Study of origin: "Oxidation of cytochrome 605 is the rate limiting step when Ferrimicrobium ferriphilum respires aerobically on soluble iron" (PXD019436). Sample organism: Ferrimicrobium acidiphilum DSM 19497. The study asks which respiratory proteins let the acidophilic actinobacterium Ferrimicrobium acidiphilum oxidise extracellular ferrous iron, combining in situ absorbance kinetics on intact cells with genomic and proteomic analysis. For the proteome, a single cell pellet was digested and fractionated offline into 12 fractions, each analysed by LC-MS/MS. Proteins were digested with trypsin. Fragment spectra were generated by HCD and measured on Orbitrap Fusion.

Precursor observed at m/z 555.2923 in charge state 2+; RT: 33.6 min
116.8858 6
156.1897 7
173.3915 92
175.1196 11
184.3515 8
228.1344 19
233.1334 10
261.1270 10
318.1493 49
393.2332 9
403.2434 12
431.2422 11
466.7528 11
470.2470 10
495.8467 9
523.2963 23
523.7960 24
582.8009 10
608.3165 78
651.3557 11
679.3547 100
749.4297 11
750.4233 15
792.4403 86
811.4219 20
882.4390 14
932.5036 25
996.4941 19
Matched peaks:
- 679.35: y(6)
- 792.44: y(7)
- 608.32: y(5)
- 318.15: b(3)
- 932.50: y(9)-64
- 523.80: precursor-64^2+ isotope
- 523.30: precursor-64^2+
- 996.49: y(9)
- 175.12: y(1)
- 233.13: int(M[Oxidation]L-28)
- 261.13: int(M[Oxidation]L)
Leading candidate: LGM[Oxidation]LASQAFR
Probability correct: 99%
PTMs: oxidation on M3; Chemical formula: C48H80N14O14S; Bonds covered: 5 of 9; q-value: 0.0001; Protein's organism: Ferrimicrobium acidiphilum; Measured neutral mass: 1108.570 Da